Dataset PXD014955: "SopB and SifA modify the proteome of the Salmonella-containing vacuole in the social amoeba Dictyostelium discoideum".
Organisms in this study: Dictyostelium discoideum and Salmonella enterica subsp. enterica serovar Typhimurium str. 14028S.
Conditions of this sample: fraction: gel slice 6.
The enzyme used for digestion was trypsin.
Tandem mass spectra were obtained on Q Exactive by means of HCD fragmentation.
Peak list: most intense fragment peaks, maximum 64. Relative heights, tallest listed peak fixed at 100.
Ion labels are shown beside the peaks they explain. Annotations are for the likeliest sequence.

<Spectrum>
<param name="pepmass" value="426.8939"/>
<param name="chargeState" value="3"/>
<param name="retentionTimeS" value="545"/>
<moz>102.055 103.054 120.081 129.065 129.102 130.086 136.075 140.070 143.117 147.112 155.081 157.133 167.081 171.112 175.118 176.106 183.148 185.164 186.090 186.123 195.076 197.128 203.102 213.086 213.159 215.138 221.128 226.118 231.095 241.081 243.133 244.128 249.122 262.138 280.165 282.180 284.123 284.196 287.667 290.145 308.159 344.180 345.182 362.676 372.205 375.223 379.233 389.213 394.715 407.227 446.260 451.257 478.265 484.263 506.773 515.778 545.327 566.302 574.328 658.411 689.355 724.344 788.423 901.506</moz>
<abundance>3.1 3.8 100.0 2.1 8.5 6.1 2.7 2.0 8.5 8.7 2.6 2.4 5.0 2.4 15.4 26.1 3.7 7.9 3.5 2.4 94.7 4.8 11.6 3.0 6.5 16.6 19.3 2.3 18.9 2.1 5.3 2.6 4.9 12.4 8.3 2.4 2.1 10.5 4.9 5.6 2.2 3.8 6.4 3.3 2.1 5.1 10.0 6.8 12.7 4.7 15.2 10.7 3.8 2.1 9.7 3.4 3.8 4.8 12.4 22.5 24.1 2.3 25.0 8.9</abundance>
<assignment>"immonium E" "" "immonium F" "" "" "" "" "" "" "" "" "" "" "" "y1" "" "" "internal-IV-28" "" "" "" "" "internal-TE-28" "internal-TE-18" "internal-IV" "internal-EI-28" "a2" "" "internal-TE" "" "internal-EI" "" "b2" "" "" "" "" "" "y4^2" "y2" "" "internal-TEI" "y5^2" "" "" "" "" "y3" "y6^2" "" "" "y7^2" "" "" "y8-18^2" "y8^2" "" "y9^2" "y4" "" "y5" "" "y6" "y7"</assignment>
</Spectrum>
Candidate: FTEIVDK(+57.02)VDR
P(correct): 90%
Intensity explained: 53%
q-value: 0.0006